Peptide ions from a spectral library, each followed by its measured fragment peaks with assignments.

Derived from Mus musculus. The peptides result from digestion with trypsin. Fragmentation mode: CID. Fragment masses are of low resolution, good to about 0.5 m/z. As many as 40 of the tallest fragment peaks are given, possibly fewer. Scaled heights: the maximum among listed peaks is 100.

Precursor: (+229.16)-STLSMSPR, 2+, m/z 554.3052
175.1 4.6 y_1 / 230.2 12.0 / 255.1 26.1 y_2-NH3 / 272.2 7.5 y_2 /
317.3 8.4 b_1 / 342.1 5.7 y_3-NH3 / 418.1 7.1 b_2 / 501.8 12.0 /
505.3 9.5 / 519.6 6.3 / 523.3 5.6 / 527.9 10.0 /
530.3 5.5 / 531.3 15.6 b_3 / 532.3 28.0 / 533.3 18.3 /
536.2 10.2 / 537.4 13.5 / 539.2 49.3 / 540.0 6.5 /
545.3 100.0 precursor-H2O²⁺ / 548.3 11.9 / 565.9 5.0 / 577.2 12.2 y_5 /
587.3 6.2 / 618.2 16.0 b_4 / 690.2 10.6 y_6 / 731.3 5.8 b_5-H2O /
749.3 21.7 b_5 / 767.2 5.3 / 791.3 17.2 y_7 / 818.3 7.7 b_6-H2O /
836.4 76.7 b_6 / 878.4 20.6 / 933.2 6.8 b_7 / 949.2 13.8 /
950.3 29.3 / 951.3 17.3 / 952.4 20.4 / 953.4 19.8
P(correct): 99%

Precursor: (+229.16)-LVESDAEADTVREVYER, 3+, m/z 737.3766
376.3 9.6 / 504.7 8.0 / 526.4 66.9 y_8²⁺ / 571.5 11.2 b_3 or b_9-H2O²⁺ /
619.4 39.3 y_10²⁺ / 658.4 8.1 b_4 / 684.4 25.5 / 693.1 11.1 /
695.0 10.8 / 702.2 34.7 / 704.6 8.8 / 705.5 8.2 /
711.0 30.9 / 712.6 8.3 / 714.3 10.6 / 715.2 8.8 /
716.1 34.4 / 717.1 9.3 / 719.5 100.0 y_12²⁺ / 721.4 11.1 /
722.5 15.8 / 723.3 8.8 / 725.3 13.8 / 726.1 8.4 /
728.1 37.2 / 731.5 24.4 precursor-H2O³⁺ / 773.3 33.8 b_5 / 774.3 11.7 b_5+i /
820.2 11.7 y_14²⁺ / 822.9 16.3 b_13²⁺ / 872.5 11.6 b_14²⁺ / 884.9 9.4 y_15²⁺ /
934.5 23.2 y_16²⁺ / 954.4 7.6 b_15²⁺ / 973.3 17.0 b_7 / 991.0 10.2 /
1018.6 55.9 b_16²⁺ / 1027.3 32.6 / 1028.4 13.6 / 1159.7 26.1 b_9
P(correct): 99%